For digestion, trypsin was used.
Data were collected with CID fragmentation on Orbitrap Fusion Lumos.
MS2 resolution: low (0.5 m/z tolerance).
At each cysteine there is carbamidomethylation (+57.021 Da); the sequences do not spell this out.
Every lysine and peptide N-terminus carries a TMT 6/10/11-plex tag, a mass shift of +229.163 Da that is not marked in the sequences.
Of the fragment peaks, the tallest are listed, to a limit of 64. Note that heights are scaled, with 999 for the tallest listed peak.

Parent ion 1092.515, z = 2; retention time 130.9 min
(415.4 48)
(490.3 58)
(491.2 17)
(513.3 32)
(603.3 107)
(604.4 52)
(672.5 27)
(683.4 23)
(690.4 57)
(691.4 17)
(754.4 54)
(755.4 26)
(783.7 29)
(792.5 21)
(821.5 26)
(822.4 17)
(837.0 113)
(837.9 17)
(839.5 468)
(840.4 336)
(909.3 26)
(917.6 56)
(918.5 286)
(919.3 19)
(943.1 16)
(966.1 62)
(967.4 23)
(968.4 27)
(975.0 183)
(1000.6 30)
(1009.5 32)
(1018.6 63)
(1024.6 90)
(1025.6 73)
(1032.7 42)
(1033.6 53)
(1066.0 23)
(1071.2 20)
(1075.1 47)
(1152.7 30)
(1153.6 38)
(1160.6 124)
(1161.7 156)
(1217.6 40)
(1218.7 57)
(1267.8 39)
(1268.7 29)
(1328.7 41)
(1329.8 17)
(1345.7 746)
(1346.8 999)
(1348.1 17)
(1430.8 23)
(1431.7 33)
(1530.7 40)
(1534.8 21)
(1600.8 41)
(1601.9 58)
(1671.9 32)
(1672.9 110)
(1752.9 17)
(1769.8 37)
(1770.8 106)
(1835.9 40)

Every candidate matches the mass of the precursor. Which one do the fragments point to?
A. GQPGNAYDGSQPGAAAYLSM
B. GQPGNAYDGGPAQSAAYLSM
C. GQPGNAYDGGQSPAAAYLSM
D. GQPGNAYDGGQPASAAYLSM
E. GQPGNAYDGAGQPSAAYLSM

E, GQPGNAYDGAGQPSAAYLSM.

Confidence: 0.99
Fragment assignments:
415.4 b2
513.3 y4
683.4 b5
754.4 b6
755.4 b6 isotope
821.5 y8-H2O
822.4 y8-H2O isotope
839.5 y8
917.6 b7
1024.6 y10
1025.6 y10 isotope
1032.7 b8
1152.7 y12
1160.6 b10
1217.6 b11
1267.8 y13
1268.7 y13 isotope
1328.7 b12-NH3
1329.8 b12-NH3 isotope
1345.7 b12
1430.8 y14
1600.8 b15
1671.9 b16
1672.9 y17
1752.9 y18-NH3
1769.8 y18